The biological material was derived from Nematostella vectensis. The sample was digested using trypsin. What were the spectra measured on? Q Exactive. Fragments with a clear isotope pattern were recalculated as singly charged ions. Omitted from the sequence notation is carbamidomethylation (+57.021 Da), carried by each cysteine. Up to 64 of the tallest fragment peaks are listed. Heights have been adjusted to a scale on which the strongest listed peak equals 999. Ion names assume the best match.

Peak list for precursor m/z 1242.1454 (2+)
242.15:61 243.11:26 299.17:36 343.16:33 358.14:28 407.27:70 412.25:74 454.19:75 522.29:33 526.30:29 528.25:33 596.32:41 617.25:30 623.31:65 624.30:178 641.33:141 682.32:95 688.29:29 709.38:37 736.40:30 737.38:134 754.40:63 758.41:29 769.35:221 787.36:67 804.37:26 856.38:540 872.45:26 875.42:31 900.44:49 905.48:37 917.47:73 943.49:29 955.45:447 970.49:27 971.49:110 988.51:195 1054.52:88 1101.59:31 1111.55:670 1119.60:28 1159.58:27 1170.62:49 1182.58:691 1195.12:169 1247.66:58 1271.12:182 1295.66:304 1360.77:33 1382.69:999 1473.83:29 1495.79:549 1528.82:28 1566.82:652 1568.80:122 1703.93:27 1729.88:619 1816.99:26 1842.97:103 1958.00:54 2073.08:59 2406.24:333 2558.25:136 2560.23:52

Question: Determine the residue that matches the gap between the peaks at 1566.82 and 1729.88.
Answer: The gap comes to 163.06. The residue that fits is tyrosine (Y), residue mass 163.06.

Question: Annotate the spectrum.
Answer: internal LQ 242.15, internal QN 243.11, internal GLQ 299.17, internal NDL 343.16, internal QND 358.14, y3 407.27, b4 412.25, y4 522.29, b5 526.30, b6-H2O 623.31, b6-NH3 624.30, b6 641.33, y5 682.32, b7-H2O 736.40, b7-NH3 737.38, b7 754.40, y6 769.35, y7 856.38, b8-NH3 900.44, b8 917.47, y8 955.45, b9-H2O 970.49, b9-NH3 971.49, b9 988.51, y9 1054.52, b10 1101.59, y10 1111.55, b11-H2O 1170.62, y11 1182.58, y12 1295.66, y13 1382.69, y14 1495.79, b15 1528.82, y15 1566.82, y16 1729.88, y17 1842.97, y18 1958.00

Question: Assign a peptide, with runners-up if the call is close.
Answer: LGLQNDLYALSLAGVVSSCDFLK [0.99]

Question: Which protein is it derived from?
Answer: Aminopeptidase (NEMVEDRAFT_v1g240852, A7RUV9), residues 567 to 589.